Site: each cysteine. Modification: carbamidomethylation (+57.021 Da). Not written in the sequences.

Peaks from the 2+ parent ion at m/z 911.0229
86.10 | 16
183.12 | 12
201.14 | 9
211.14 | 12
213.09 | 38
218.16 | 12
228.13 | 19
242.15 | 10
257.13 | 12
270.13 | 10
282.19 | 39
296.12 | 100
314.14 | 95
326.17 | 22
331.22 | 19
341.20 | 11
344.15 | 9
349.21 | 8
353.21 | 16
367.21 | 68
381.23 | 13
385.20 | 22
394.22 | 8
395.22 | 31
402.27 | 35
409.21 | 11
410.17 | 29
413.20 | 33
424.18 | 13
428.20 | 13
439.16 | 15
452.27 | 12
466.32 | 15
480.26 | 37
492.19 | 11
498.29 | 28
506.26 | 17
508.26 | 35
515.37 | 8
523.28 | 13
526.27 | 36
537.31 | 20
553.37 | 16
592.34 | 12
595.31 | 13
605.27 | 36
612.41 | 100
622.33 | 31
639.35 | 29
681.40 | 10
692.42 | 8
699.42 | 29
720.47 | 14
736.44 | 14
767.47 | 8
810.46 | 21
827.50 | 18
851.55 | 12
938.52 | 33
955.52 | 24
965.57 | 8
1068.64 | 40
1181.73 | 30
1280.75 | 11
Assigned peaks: 201.14 = y2-NH3, 211.14 = b2-NH3, 218.16 = y2, 228.13 = b2, 331.22 = y3, 385.20 = y4-NH3, 402.27 = y4, 498.29 = y5-NH3, 515.37 = y5, 523.28 = b5-H2O, 595.31 = y6-NH3, 612.41 = y6, 622.33 = b6-H2O, 681.40 = y7-H2O, 699.42 = y7, 736.44 = b7-NH3, 810.46 = y8-NH3, 827.50 = y8, 938.52 = y9-NH3, 955.52 = y9, 1068.64 = y10, 1181.73 = y11, 1280.75 = y12
Leading candidate: LNPDTVLLQQSPLALAK
Certainty: 0.99
Formula: C82H141N21O25
Monoisotopic mass: 1820.0407 Da
Error: -5.2 ppm
Share of listed intensity explained: 36%
Bond coverage: 12 of 16
Protein match: Xaa-Pro aminopeptidase P (VNO77_40726, A0AAN9PR92)
Position in protein: 341-357
Neutral mass: 1820.031 Da
Residues the ladder does not order: L1-N2, P3-T5, A16-K17

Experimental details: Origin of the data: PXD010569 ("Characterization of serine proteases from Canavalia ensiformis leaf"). Sample: Canavalia ensiformis. Digested with trypsin. Instrument: Q-Tof micro. Low-resolution MS/MS; allow 0.5 m/z on fragment masses.